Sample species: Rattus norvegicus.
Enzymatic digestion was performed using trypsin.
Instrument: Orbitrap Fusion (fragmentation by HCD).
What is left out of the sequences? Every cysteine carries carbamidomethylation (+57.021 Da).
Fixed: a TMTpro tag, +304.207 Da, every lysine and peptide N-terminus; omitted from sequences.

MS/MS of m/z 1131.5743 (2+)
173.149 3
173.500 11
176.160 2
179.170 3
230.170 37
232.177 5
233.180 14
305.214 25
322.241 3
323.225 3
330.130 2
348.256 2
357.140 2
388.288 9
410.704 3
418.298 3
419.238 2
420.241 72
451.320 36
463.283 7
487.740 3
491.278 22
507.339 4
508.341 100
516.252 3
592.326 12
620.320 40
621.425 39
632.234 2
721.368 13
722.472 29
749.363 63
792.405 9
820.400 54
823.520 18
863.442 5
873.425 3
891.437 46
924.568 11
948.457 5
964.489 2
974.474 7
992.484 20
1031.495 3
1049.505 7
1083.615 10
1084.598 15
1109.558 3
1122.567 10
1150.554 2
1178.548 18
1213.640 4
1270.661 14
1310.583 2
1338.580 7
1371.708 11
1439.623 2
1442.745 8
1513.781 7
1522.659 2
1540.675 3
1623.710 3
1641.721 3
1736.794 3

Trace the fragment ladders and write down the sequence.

The precursor sits at m/z 1131.5743 with charge 2+, so the neutral mass is 2261.134 Da.

Reading the y ions from the C-terminus, with water plus a proton (19.018) as the start:
y1 451.320: +432.302 = K(+304.21)
y2 508.341: +57.021 = G
y3 621.425: +113.084 = L/I
y4 722.472: +101.047 = T
y5 823.520: +101.048 = T
y6 924.568: +101.048 = T
y7 1084.598: +160.030 = C(+57.02)
y8 1213.640: +129.042 = E
y9 1270.661: +57.021 = G
y10 1371.708: +101.047 = T
y11 1442.745: +71.037 = A
y12 1513.781: +71.036 = A
From the last y ion to the intact peptide (MH+): 748.36 = an open gap

Start at 1.007 (a proton) and follow the b series from the N-terminus:
b1 420.241: +419.234 = D with the terminal +304.21
b2 491.278: +71.037 = A
b3 620.320: +129.042 = E
b4 749.363: +129.043 = E
b5 820.400: +71.037 = A
b6 891.437: +71.037 = A
b7 992.484: +101.047 = T
b8 1049.505: +57.021 = G
b9 1178.548: +129.043 = E
b10 1338.580: +160.032 = C(+57.02)
b11 1439.623: +101.043 = T
b12 1540.675: +101.052 = T
b13 1641.721: +101.046 = T
Step from the final b ion to the whole peptide (MH+ - H2O): 602.41 = an open gap

The match is the peptide DAEEAATGECTTTLGK. Its calculated mass is 2261.134 Da. The steps do not tell L from I, so the letters chosen there are not shown by the ladders.

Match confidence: confident, 99%
Peak annotations:
- intact tag, 305.214
- int(AEE), 330.130
- b1, 420.241
- y1, 451.320
- a2, 463.283
- b2, 491.278
- y2, 508.341
- a3, 592.326
- b3, 620.320
- y3, 621.425
- a4, 721.368
- y4, 722.472
- b4, 749.363
- a5, 792.405
- b5, 820.400
- y5, 823.520
- a6, 863.442
- b6-H2O, 873.425
- b6, 891.437
- y6, 924.568
- a7, 964.489
- b7-H2O, 974.474
- b7, 992.484
- b8-H2O, 1031.495
- b8, 1049.505
- y7, 1084.598
- p-H2O 2+, 1122.567
- a9, 1150.554
- b9, 1178.548
- y8, 1213.640
- y9, 1270.661
- a10, 1310.583
- b10, 1338.580
- y10, 1371.708
- b11, 1439.623
- y11, 1442.745
- y12, 1513.781
- b12-H2O, 1522.659
- b12, 1540.675
- b13-H2O, 1623.710
- b13, 1641.721
- b14-H2O, 1736.794